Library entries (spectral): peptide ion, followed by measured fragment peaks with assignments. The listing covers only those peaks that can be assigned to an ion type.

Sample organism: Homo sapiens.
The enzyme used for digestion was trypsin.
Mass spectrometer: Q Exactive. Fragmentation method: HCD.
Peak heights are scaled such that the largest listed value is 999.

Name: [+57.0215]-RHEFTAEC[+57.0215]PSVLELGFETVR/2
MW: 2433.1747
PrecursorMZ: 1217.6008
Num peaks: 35
175.119 999 y1
186.134 55 a1
214.130 200 b1
274.187 75 y2
351.189 147 b2
375.235 455 y3
480.232 377 b3
677.299 132 b11-18^2
708.367 75 y6
799.386 57 b6
807.369 68 b13^2
821.457 560 y7
892.425 62 b15^2
928.433 522 b7
1063.569 77 y9
1088.458 147 b8
1111.038 143 y19^2
1208.593 580 p-18^2
1209.091 950 p-17^2
1346.714 281 y12
1371.630 156 b11
1484.707 79 b12
1506.755 447 y13
1613.723 459 b13
1635.811 66 y14
1706.842 144 y15
1726.829 75 b14
1807.901 132 y16
1954.966 261 y17
2059.937 220 b17
2066.016 60 y18-18
2083.997 71 y18
2084.996 135 y18 13C
2221.064 223 y19
2260.064 143 b19
Confidence: 85%